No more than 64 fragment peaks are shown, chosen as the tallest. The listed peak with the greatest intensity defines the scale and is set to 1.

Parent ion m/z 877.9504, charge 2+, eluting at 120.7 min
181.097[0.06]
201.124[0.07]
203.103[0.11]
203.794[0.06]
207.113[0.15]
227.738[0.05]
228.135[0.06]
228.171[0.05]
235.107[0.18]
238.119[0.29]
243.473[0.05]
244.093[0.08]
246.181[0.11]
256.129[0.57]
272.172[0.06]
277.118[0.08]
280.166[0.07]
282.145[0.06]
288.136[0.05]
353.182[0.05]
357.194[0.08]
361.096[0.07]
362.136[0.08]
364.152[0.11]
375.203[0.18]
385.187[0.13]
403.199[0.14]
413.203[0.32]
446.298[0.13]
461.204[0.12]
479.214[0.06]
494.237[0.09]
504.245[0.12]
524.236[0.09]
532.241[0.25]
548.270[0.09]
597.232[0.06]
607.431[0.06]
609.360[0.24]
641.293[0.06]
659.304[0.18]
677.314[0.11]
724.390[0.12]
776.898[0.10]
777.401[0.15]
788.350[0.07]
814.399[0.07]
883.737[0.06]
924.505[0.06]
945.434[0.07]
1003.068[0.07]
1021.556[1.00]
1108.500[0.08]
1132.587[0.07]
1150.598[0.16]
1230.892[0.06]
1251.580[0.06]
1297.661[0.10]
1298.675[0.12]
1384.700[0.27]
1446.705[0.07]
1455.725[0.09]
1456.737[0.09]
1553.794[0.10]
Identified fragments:
* 246.181 = y2 +VK
* 446.298 = y4 +TV
* 609.360 = y5 +Y
* 724.390 = y6 +D
* 924.505 = y8 +SI
* 1021.556 = y9 +P
* 1150.598 = y10 +E
* 1297.661 = y11 +F
* 1384.700 = y12 +S
* 1455.725 = y13 +A
* 776.898 = y14++ +P
* 203.103 = b2 +TT
* 228.171 = y2-H2O
* 1132.587 = y10-H2O
* 282.145 = b3-H2O
* 353.182 = b4-H2O
* 238.119 = internal-PAS-H2O
* 256.129 = internal-PAS
* 364.152 = internal-SFE
* 403.199 = internal-PASF
* 413.203 = internal-PSID
* 461.204 = internal-SFEP
* 479.214 = internal-SIDY
* 532.241 = internal-PASFE
* 677.314 = internal-PSIDYT
* 777.401 = y14++ M+1
* 1298.675 = y11 M+1
* 1456.737 = y13 M+1
Best match: TTPASFEPSIDYTVVK - very strong
Calculated monoisotopic mass: 1753.8774 Da; Mass error: +5.0 ppm; Intensity explained: 63%; From protein: Carbamoyl-phosphate synthase, medium subunit (carB1, Q8KBW0); Position in protein: 342-357; Residues the ladder does not order: S9-I10, T13-V14, V15-K16

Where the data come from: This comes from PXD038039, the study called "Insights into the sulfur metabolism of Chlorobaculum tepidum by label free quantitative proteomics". This sample is of Chlorobaculum tepidum TLS origin. Recorded for this sample: material: whole cell lysate; time: 40 hours post incubation. The digest was prepared with trypsin. Acquired with HCD fragmentation.